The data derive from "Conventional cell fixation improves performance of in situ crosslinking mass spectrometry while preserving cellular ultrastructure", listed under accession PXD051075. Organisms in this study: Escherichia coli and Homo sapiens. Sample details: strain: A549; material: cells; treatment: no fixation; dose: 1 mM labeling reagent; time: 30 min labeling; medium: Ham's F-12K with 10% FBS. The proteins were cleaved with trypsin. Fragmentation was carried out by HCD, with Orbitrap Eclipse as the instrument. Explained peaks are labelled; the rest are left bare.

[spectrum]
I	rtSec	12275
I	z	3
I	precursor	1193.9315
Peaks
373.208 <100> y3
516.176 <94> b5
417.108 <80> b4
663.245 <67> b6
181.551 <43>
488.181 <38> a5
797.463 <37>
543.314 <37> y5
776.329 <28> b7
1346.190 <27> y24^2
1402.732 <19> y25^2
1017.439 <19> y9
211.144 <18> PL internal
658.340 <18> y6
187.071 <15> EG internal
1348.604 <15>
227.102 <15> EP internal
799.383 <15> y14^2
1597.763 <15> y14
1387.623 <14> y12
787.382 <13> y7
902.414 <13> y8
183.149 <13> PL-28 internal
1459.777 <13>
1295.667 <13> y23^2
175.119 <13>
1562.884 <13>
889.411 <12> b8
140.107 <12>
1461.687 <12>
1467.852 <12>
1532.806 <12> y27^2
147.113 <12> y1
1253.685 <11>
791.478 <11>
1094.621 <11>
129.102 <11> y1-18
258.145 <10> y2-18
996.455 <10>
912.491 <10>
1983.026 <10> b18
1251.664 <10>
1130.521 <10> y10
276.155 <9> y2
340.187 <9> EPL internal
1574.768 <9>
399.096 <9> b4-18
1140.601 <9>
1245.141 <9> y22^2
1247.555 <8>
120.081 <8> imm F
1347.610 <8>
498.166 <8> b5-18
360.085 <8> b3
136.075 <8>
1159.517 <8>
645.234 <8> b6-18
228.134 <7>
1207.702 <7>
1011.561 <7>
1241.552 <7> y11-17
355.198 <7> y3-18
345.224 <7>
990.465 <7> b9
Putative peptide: C(+39.99)SEGVFLLTTTPRPVIVEPLEQLDDEDGLPEK, favoured, 70%
Precursor neutral mass: 3578.773 Da